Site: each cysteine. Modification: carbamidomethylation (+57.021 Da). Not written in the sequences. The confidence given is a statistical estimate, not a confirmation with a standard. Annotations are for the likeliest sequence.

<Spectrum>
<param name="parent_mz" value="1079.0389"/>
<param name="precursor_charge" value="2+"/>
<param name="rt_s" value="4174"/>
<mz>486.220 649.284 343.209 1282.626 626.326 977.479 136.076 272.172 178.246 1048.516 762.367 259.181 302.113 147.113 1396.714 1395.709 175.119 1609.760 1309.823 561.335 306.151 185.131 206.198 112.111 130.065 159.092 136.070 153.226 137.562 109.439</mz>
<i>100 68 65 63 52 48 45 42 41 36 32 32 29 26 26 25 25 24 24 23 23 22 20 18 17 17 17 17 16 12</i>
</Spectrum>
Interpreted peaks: 175.119 = y1 +R, 272.172 = y2 +P, 343.209 = y3 +A, 626.326 = y6 +PAD, 977.479 = y9 +GFF, 1048.516 = y10 +A, 1282.626 = y12 +SF, 1395.709 = y13 +L, 486.220 = b5, 649.284 = b6 +Y, 762.367 = b7 +L, 136.076 = Y immonium, 1396.714 = y13 13C
Peptide call: (+26)-SGVTDYLLSFAGFFPADAPR
P(correct): 80%
Other contenders: none of these (confidence 20%)
Measured neutral mass: 2156.063 Da

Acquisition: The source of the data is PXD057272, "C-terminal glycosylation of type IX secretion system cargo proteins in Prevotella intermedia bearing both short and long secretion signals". The material is from Prevotella intermedia ATCC 25611 = DSM 20706. Recorded for this sample: strain: ATCC 25611; medium: brain-heart infusion and tryptic soy broth with hemin, vitamin K and cysteine; time: 24 h growth. Proteins were cut into peptides with trypsin. The data come from Orbitrap Fusion Lumos.